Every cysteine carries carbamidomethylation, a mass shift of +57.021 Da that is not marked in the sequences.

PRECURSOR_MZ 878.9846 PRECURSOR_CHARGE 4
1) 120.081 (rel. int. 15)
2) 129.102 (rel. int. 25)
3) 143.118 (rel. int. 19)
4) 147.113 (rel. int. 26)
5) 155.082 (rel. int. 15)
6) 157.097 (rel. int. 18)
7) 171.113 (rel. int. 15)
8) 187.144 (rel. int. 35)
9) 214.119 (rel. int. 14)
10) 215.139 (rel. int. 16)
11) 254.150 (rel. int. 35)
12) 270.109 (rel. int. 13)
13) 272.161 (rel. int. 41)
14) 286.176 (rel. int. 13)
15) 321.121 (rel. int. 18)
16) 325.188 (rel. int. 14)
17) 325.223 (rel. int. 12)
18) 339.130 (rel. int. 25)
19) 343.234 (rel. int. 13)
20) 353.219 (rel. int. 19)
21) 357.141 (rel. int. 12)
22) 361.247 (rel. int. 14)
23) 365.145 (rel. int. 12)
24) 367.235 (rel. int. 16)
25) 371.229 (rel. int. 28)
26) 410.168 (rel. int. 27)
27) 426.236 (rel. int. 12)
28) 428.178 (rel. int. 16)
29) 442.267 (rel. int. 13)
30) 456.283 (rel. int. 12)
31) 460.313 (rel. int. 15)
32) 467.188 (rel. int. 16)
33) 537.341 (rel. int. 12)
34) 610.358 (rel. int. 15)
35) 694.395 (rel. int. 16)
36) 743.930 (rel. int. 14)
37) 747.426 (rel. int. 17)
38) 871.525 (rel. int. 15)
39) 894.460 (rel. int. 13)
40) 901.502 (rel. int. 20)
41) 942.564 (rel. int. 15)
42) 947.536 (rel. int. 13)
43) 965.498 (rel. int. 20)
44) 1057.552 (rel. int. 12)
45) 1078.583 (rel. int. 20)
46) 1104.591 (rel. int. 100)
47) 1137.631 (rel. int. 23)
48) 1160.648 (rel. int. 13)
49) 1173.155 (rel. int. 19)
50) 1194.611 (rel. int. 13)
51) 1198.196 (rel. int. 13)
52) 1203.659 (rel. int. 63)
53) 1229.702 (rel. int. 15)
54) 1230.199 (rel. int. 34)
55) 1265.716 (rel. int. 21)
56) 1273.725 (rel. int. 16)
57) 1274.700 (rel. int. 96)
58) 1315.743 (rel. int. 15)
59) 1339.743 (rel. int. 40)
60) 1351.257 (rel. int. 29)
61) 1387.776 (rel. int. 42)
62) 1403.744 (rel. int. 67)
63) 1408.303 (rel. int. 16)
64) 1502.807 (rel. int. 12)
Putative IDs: {"DGPSAGITIATAIASILSDKKVPLDLAM(ox)TGEVTLK": "almost certain"}
Modifications: oxidation on M28
Precursor mass error: +1.0 ppm
Share of listed intensity explained: 54%
Neutral mass: 3511.909 Da
Interpreted peaks: 147.113 -> y(1), 361.247 -> y(3), 460.313 -> y(4), 747.426 -> y(7), 894.460 -> y(8), 965.498 -> y(9), 1078.583 -> y(10), 1403.744 -> y(13), 1502.807 -> y(14), 1137.631 -> y(21)++, 1173.155 -> y(22)++, 1229.702 -> y(23)++, 1315.743 -> y(25)++, 1351.257 -> y(26)++, 270.109 -> b(3), 357.141 -> b(4), 428.178 -> b(5), 129.102 -> y(1)-H2O, 343.234 -> y(3)-H2O, 286.176 -> y(5)-H2O++, 901.502 -> y(9)-CH4SO, 1339.743 -> y(13)-CH4SO, 339.130 -> b(4)-H2O, 410.168 -> b(5)-H2O, 467.188 -> b(6)-H2O, 1265.716 -> b(26)-H2O++, 143.118 -> internal GI-CO, 155.082 -> internal GP, 171.113 -> internal GI, 187.144 -> internal IT-CO, 215.139 -> internal IT, 254.150 -> internal GIT-H2O, 272.161 -> internal GIT, 325.223 -> internal KVP, 426.236 -> internal PSAGI, 1230.199 -> y(23)++ M+1

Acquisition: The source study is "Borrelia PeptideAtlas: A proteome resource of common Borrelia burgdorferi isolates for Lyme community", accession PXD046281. The biological material was derived from Borreliella burgdorferi.